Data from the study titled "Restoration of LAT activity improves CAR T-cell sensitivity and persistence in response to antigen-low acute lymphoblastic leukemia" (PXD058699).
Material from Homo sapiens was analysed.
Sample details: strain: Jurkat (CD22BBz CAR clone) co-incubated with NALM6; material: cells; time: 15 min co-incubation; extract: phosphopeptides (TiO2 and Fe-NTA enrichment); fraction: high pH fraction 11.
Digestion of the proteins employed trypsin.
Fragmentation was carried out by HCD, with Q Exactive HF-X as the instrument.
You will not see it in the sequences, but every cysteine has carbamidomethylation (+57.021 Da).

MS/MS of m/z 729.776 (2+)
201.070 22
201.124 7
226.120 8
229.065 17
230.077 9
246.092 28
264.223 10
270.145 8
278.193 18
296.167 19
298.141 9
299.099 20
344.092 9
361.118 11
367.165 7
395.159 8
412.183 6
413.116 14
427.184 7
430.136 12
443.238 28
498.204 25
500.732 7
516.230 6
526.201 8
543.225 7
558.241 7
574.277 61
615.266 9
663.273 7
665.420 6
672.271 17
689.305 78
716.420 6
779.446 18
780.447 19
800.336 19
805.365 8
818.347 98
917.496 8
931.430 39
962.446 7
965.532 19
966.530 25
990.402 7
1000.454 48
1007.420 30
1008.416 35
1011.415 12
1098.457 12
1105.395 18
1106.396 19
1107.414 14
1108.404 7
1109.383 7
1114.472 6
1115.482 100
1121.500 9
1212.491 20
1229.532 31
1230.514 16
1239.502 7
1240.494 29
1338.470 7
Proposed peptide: MNDS(+79.97)LEDMFDR(+6.02) [99%]
Mods: phosphorylation on S4 and a heavy SILAC label on R11; Calculated monoisotopic mass: 1457.5300 Da; Bond coverage: 8 of 10; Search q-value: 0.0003; Observed mass: 1457.537 Da; Order not shown by the fragments: M1-N2, D10-R11
Fragment assignments: b2-17 at 229.065, internal ND at 230.077, b2 at 246.092, y2 at 296.167, b3-17 at 344.092, b3 at 361.118, b4-98 at 430.136, y3 at 443.238, y8-98^2+ at 500.732, b5-98 at 543.225, y9-98^2+ at 558.241, y4 at 574.277, y10-98^2+ at 615.266, b6-98 at 672.271, y5 at 689.305, y6-18 at 800.336, y6 at 818.347, y7 at 931.430, y8-98 at 1000.454, y9-98 at 1115.482, y10-98 at 1229.532